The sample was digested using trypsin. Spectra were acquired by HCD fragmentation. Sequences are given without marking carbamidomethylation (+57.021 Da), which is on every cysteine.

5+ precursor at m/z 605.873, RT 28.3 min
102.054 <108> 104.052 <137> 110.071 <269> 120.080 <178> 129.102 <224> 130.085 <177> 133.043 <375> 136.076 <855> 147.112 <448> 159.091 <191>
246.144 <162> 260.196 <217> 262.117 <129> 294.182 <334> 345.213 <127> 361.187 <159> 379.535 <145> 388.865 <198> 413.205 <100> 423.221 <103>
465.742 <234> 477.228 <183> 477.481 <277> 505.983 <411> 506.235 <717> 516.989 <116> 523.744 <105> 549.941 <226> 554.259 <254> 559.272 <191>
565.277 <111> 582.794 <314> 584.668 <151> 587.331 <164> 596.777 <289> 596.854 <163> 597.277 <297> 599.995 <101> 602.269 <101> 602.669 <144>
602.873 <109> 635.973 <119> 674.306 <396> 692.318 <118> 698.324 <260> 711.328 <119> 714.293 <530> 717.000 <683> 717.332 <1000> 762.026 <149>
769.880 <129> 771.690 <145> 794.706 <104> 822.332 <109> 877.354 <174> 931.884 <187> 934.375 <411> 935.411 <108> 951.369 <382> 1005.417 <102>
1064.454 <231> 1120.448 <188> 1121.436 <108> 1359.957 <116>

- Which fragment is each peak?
  147.11 [y1 +K], 294.18 [y2 +F], 423.22 [y3 +E], 554.26 [y4 +M], 714.29 [y5 +C], 877.35 [y6 +Y], 934.38 [y7 +G], 1005.42 [y8 +A], 1120.45 [y9 +D], 465.74 [b8^2+], 582.79 [b10^2+ +PH], 388.87 [b10^3+], 769.88 [b13^2+ +WST], 559.27 [b14^3+ +H], 635.97 [b16^3+ +TE], 674.31 [b17^3+ +D], 717.00 [b19^3+ +AG], 129.10 [y1-18], 130.09 [y1-17], 102.05 [a1], 602.27 [parent-18^5+], 104.05 [M immonium], 110.07 [H immonium], 120.08 [F immonium], 133.04 [C(cam) immonium], 136.08 [Y immonium], 159.09 [W immonium], 717.33 [b19^3+ 13C]

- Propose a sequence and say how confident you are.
  ERTRQATSPHWSTHTEDAGYCMEFK
Reliability: near certain
Close rivals: none close

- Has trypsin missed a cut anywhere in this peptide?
  2, located after R2 and R4.